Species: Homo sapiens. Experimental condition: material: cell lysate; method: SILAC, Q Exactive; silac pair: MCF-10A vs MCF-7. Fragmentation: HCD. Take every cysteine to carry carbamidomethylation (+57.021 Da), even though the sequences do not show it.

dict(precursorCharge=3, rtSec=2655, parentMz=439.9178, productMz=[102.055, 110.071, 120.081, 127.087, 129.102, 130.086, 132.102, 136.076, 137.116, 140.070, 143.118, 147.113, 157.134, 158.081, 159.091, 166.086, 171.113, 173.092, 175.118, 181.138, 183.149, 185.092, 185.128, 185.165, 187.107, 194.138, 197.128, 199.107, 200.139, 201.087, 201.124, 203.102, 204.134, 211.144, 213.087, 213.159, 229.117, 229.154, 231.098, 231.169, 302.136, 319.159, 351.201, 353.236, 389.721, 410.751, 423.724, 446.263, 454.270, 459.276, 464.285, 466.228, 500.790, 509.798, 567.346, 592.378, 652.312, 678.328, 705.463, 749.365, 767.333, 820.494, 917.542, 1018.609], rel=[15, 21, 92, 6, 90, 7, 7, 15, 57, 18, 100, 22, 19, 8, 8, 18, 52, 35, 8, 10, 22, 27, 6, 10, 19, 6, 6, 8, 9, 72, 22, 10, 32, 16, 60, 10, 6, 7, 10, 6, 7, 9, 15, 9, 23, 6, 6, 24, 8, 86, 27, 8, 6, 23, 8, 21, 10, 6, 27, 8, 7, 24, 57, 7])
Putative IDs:
- VAETPDIKLFGK	0.99
Error: -1.8 ppm
Backbone bonds with an ion: 10 of 11
Protein: Small ribosomal subunit protein uS7 (RPS5, P46782)
Residues: 11-22
Organism: Homo sapiens
Residues the ladder does not order: V1-A2
Peak assignments: 147.113 (y1), 204.134 (y2), 351.201 (y3), 464.285 (y4), 592.378 (y5), 705.463 (y6), 353.236 (y6 2+), 820.494 (y7), 410.751 (y7 2+), 917.542 (y8), 459.276 (y8 2+), 509.798 (y9 2+), 171.113 (b2), 129.102 (y1-H2O), 130.086 (y1-NH3), 187.107 (y2-NH3), 500.790 (y9-H2O 2+), 143.118 (a2), 173.092 (internal-AE-CO), 185.092 (internal-PD-CO), 199.107 (internal-TP), 201.087 (internal-AE), 201.124 (internal-DI-CO), 203.102 (internal-ET-CO), 213.087 (internal-PD), 229.117 (internal-DI), 231.098 (internal-ET), 302.136 (internal-AET), 567.346 (internal-PDIKL), 102.055 (immonium E), 120.081 (immonium F)